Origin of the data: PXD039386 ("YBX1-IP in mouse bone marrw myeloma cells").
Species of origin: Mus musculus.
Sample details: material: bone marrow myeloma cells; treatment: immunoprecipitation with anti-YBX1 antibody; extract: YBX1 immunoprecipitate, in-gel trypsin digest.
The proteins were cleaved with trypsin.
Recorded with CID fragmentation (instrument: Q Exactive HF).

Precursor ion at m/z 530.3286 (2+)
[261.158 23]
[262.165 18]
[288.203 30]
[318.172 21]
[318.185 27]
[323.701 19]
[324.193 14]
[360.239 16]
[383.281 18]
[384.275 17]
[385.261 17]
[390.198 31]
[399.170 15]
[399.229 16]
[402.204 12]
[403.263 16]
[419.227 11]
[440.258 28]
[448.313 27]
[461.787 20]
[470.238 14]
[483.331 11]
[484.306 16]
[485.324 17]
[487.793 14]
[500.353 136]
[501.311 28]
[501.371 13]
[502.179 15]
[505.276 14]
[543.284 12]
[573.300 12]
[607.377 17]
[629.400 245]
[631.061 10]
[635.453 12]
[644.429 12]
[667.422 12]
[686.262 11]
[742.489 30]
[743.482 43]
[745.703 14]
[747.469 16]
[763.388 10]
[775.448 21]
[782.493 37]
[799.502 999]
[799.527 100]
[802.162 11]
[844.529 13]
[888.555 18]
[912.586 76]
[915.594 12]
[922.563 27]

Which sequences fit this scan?
FLGIEVLLR 99%

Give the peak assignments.
y7 799.502 | y5 629.400 | y4 500.353 | y8 912.586 | y6 742.489 | y2 288.203 | b3 318.185 | b2 261.158 | y4-NH3 483.331

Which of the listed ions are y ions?
y2, y4, y5, y6, y7 and y8.

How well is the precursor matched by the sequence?
-5.8 ppm, based on a calculated m/z of 530.3317.

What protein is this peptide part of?
RNA-binding protein 12B-A (Rbm12b1, Q80YR9), residues 466 to 474 (shared; other genes: 1).

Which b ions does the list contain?
b2 and b3.